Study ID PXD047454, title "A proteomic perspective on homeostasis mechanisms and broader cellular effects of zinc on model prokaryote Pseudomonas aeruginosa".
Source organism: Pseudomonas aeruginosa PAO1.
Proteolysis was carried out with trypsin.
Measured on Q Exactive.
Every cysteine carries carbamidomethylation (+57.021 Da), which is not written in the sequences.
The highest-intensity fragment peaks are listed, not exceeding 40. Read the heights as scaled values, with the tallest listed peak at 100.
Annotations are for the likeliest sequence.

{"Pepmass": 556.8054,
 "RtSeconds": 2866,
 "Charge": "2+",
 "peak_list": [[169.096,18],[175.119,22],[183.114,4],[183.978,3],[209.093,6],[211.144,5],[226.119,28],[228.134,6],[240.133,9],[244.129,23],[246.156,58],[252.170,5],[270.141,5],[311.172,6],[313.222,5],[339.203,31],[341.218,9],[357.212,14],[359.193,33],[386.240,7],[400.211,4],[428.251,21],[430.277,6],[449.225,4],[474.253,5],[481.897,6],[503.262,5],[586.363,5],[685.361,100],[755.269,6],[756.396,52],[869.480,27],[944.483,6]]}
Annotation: y1 +R = 175.119 | y2 +A = 246.156 | y7 = 685.361 | y8 +A = 756.396 | y9 +L = 869.480 | b2 +DK = 244.129 | b3 +L = 357.212 | b4 +A = 428.251 | b2-H2O = 226.119 | b3-H2O = 339.203 | internal AP = 169.096 | internal PL = 211.144 | internal LGG = 228.134 | internal KLA = 313.222
Hits: {"DKLAPLGGDAR": "99%"}
Monoisotopic mass: 1111.5986 Da; Mass error: -2.1 ppm; Explained intensity: 75%; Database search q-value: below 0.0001; Protein: Enoyl-[acyl-carrier-protein] reductase [NADH] (fabV, Q9HZP8); Observed mass: 1111.596 Da; Order not shown by the fragments: D1-K2, P5-D9